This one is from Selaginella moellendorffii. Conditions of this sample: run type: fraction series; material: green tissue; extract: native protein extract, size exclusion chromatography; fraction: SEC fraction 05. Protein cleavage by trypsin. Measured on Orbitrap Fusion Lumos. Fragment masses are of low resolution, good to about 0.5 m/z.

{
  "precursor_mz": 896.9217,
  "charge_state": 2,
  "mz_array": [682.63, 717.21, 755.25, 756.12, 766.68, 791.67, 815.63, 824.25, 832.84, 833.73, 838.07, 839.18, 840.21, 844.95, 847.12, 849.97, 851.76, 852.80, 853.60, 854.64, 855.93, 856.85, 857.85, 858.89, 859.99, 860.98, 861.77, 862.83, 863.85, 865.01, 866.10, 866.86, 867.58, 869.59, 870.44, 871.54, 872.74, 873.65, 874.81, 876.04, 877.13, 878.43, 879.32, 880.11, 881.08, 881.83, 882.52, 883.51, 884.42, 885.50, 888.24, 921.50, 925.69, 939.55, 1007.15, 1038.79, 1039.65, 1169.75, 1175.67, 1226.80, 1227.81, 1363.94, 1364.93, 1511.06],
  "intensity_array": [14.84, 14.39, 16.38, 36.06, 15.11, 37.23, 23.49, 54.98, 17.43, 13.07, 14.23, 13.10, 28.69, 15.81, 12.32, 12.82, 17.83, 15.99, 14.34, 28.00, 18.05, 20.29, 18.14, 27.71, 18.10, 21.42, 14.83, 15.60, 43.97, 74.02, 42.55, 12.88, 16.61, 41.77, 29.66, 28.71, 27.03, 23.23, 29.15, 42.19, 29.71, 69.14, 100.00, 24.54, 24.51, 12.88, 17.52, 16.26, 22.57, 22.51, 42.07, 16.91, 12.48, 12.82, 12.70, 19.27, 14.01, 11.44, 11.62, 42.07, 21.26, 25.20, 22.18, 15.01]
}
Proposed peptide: NPAFHGWEVHEQVDK
Certainty: very strong, 99%
Chemical formula: C81H113N23O24
Monoisotopic mass: 1791.8329 Da
Explained intensity: 28%
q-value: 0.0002
Peak assignments: 824.25 b14²⁺, 888.24 prec-H2O²⁺, 1226.80 y10, 791.67 y13²⁺, 756.12 y12²⁺, 840.21 y14²⁺, 854.64 y7, 1363.94 y11, 1364.93 y11 M+1, 1227.81 y10 M+1, 1038.79 b9, 921.50 b8-H2O, 1511.06 y12, 682.63 y11²⁺, 1039.65 b9 M+1, 939.55 b8, 1175.67 b10, 1169.75 y9